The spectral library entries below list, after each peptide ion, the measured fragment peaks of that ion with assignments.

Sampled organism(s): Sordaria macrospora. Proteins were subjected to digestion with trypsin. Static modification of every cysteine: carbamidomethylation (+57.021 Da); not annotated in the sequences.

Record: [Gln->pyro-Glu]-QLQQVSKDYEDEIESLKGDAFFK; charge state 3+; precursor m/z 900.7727
1. 225.123; 10 (b2)
2. 257.125; 16 (internal QQ)
3. 294.180; 33 (y2)
4. 353.182; 68 (b3)
5. 370.209; 20 (internal LQQ)
6. 481.240; 68 (b4)
7. 512.287; 33 (y4)
8. 519.254; 13
9. 580.310; 39 (b5)
10. 666.323; 12 (y6-H2O)
11. 667.338; 11 (b6)
12. 684.334; 64 (y6)
13. 738.296; 15
14. 812.430; 51 (y7)
15. 867.331; 23
16. 895.111; 10
17. 895.434; 22
18. 910.465; 30 (b8)
19. 925.502; 16 (y8)
20. 926.523; 10
21. 980.422; 10
22. 1012.545; 69 (y9)
23. 1073.521; 18 (b9)
24. 1111.047; 18
25. 1123.575; 13 (y10-H2O)
26. 1141.591; 81 (y10)
27. 1198.595; 11
28. 1199.578; 11
29. 1202.580; 10 (b10)
30. 1254.669; 34 (y11)
31. 1297.664; 10
32. 1298.655; 13
33. 1317.596; 24 (b11)
34. 1446.635; 42 (b12)
35. 1498.749; 13 (y13)
36. 1905.869; 18 (y16)
37. 2033.964; 21 (y17)
38. 2120.999; 100 (y18)
39. 2189.011; 29 (b19)
40. 2331.106; 14 (y20-NH3)
Match confidence: 99%

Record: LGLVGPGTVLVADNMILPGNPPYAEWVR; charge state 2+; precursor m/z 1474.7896
1. 284.197; 3 (b3)
2. 394.208; 3
3. 460.266; 5 (y3)
4. 468.283; 2 (internal PGTVL)
5. 507.293; 3
6. 567.348; 2 (internal PGTVLV)
7. 606.362; 4
8. 624.370; 3
9. 660.349; 2 (y5)
10. 677.397; 4 (b8-H2O)
11. 695.408; 3 (b8)
12. 776.467; 6 (b9-H2O)
13. 794.476; 5 (b9)
14. 889.555; 3 (b10-H2O)
15. 907.570; 4
16. 920.464; 4 (y7)
17. 988.620; 2 (b11-H2O)
18. 1000.488; 3 (y8-NH3)
19. 1017.515; 49 (y8)
20. 1131.559; 3 (y9)
21. 1188.581; 4 (y10)
22. 1268.616; 4 (y11-NH3)
23. 1285.634; 100 (y11)
24. 1398.725; 14 (y12)
25. 1399.715; 15
26. 1511.800; 9 (y13)
27. 1642.847; 2 (y14)
28. 1643.837; 3 (y14 13C)
29. 1756.883; 4 (y15)
30. 1757.873; 6 (y15 13C)
31. 1870.933; 3
32. 1871.906; 7 (y16)
33. 1941.961; 9
34. 1942.951; 17 (y17)
35. 1943.909; 2
36. 2042.004; 12 (y18)
37. 2154.156; 3
38. 2155.099; 11 (y19)
39. 2254.176; 3 (y20)
40. 2566.311; 2 (y24)
Match confidence: 99%

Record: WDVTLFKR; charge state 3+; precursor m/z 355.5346
1. 74.059; 9 (imm(T))
2. 86.097; 37 (imm(L/I))
3. 120.081; 24 (imm(F))
4. 127.088; 2
5. 129.102; 8
6. 130.065; 6
7. 132.081; 24
8. 136.076; 5
9. 144.081; 4
10. 159.092; 46 (imm(W))
11. 170.060; 100
12. 173.128; 3
13. 175.119; 24 (y1)
14. 184.112; 4
15. 187.108; 53 (internal DV-CO)
16. 187.143; 10
17. 213.086; 2
18. 215.102; 13 (internal DV)
19. 225.644; 4 (y3++)
20. 282.186; 2 (y4++)
21. 285.087; 12
22. 286.187; 2 (y2-NH3)
23. 298.138; 4 (internal DVT-H2O)
24. 303.214; 19 (y2)
25. 316.150; 5 (internal DVT)
26. 332.709; 11 (y5++)
27. 349.857; 2 (precursor-NH3+++)
28. 382.241; 2 (y6++)
29. 384.155; 3
30. 433.255; 4 (y3-NH3)
31. 450.281; 62 (y3)
32. 457.209; 2
33. 467.195; 9
34. 485.204; 6
35. 563.366; 28 (y4)
36. 580.272; 2
37. 647.387; 2 (y5-NH3)
38. 664.416; 50 (y5)
39. 665.410; 3
40. 878.502; 9 (y7)
Match confidence: 99%

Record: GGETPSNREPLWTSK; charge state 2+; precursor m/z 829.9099
1. 129.103; 57 (y1-H2O)
2. 130.065; 25
3. 130.087; 28 (y1-NH3)
4. 147.113; 53 (y1)
5. 159.091; 40 (imm(W))
6. 175.118; 13
7. 197.945; 27
8. 231.098; 21 (internal ET)
9. 234.145; 74 (y2)
10. 244.093; 30 (b3)
11. 274.187; 100
12. 335.192; 64 (y3)
13. 345.142; 14 (b4)
14. 521.274; 35 (y4)
15. 651.332; 49
16. 651.823; 14
17. 658.348; 53
18. 708.348; 19
19. 708.872; 52
20. 731.418; 13 (y6)
21. 733.828; 21
22. 749.348; 29
23. 765.816; 14
24. 781.401; 27
25. 799.392; 19
26. 808.399; 12
27. 812.397; 38
28. 821.410; 69 (precursor-NH3++)
29. 838.377; 13
30. 901.428; 12
31. 928.410; 22 (b9)
32. 1111.549; 15
33. 1138.539; 70 (b11)
34. 1297.650; 58 (y11-NH3)
35. 1315.683; 83
36. 1324.634; 16 (b12)
37. 1325.631; 83
38. 1398.704; 13 (y12-NH3)
39. 1408.662; 11 (b13-NH3)
40. 1426.675; 45
Match confidence: 99%

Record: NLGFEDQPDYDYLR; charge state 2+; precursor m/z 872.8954
1. 120.077; 11
2. 141.102; 2
3. 155.118; 3
4. 175.119; 7 (y1)
5. 177.102; 7 (internal GF-CO)
6. 183.112; 5
7. 197.385; 2
8. 200.139; 36 (a2)
9. 205.097; 6 (internal GF)
10. 211.107; 4 (b2-NH3)
11. 228.134; 35 (b2)
12. 268.128; 3 (b3-NH3)
13. 277.118; 3 (internal FE)
14. 285.155; 18 (b3)
15. 288.203; 2 (y2)
16. 334.140; 3 (internal GFE)
17. 355.124; 2
18. 404.228; 3 (a4)
19. 432.221; 3 (b4)
20. 449.164; 3 (internal GFED)
21. 451.267; 17 (y3)
22. 457.207; 3
23. 566.292; 5 (y4)
24. 729.356; 22 (y5)
25. 769.311; 2
26. 787.320; 2 (b7-NH3)
27. 804.350; 2 (b7)
28. 844.381; 7 (y6)
29. 941.436; 100 (y7)
30. 1051.479; 6 (y8-H2O)
31. 1052.468; 13 (y8-NH3)
32. 1069.493; 25 (y8)
33. 1167.482; 2
34. 1184.521; 35 (y9)
35. 1295.547; 9 (y10-H2O)
36. 1313.566; 30 (y10)
37. 1323.528; 4
38. 1460.635; 14 (y11)
39. 1517.662; 39 (y12)
40. 1518.615; 2
Match confidence: 99%

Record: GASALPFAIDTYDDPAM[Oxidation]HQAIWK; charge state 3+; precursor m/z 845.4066
1. 198.088; 40 (b3-H2O)
2. 216.098; 19 (b3)
3. 217.134; 35 (internal PF-CO)
4. 224.103; 14
5. 240.134; 14
6. 245.129; 43 (internal PF)
7. 269.125; 86 (b4-H2O)
8. 287.135; 54 (b4)
9. 311.172; 28
10. 316.165; 88 (y2-NH3)
11. 333.192; 36 (y2)
12. 337.188; 20
13. 355.198; 17
14. 372.225; 34 (a5)
15. 382.208; 20 (b5-H2O)
16. 400.218; 22 (b5)
17. 401.259; 21
18. 429.251; 21 (y3-NH3)
19. 481.250; 20
20. 517.317; 13 (y4)
21. 544.278; 29 (internal PFAID)
22. 765.370; 15
23. 782.432; 17 (y6)
24. 923.415; 15
25. 946.438; 14
26. 1033.555; 46 (y9-CH4SO)
27. 1036.502; 33
28. 1038.444; 38
29. 1097.556; 98 (y9)
30. 1212.581; 24 (y10)
31. 1327.611; 20 (y11)
32. 1334.644; 18
33. 1491.657; 15
34. 1527.688; 13
35. 1592.725; 13
36. 1642.752; 21 (y14-CH4SO)
37. 1706.732; 13 (y14)
38. 1707.778; 19
39. 1819.818; 13 (y15)
40. 2134.987; 100 (y18)
Match confidence: 99%